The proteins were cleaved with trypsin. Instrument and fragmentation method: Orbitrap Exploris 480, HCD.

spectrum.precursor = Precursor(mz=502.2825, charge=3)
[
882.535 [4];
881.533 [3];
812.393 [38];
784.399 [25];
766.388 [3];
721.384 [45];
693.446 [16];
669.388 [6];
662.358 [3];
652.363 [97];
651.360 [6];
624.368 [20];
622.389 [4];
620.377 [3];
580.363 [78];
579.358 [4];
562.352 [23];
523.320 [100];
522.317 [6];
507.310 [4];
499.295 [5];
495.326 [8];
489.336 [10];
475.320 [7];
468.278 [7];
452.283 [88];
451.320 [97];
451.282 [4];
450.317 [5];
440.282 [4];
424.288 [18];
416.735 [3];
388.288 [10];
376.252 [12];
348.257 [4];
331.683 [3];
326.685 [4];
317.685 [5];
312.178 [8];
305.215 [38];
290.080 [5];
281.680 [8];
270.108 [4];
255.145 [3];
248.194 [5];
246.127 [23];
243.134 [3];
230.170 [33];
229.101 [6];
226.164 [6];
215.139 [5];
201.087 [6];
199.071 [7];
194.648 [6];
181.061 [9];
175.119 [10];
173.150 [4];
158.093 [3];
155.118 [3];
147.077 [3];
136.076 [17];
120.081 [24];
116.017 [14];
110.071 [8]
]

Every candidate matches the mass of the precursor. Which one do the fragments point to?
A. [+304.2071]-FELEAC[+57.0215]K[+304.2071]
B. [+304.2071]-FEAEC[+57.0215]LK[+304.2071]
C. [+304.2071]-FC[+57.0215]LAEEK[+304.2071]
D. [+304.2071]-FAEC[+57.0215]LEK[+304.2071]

D ([+304.2071]-FAEC[+57.0215]LEK[+304.2071]). The matched b and y ions number 3 for A, 4 for B, 4 for C and 8 for D.

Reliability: 0.99
What each peak is:
ion	m/z
y1	451.32
y1²⁺	226.16
y2	580.36
y3	693.45
b1	452.28
b2	523.32
b3	652.36
b4	812.39
y2-H2O	562.35
y2-H2O²⁺	281.68
a1	424.29
a2	495.33
a3	624.37
a4	784.40
internal-AE	201.09
internal-LE-CO	215.14
internal-LE	243.13
internal-EC[+57.0215]	290.08
immonium F	120.08
intact tag	305.22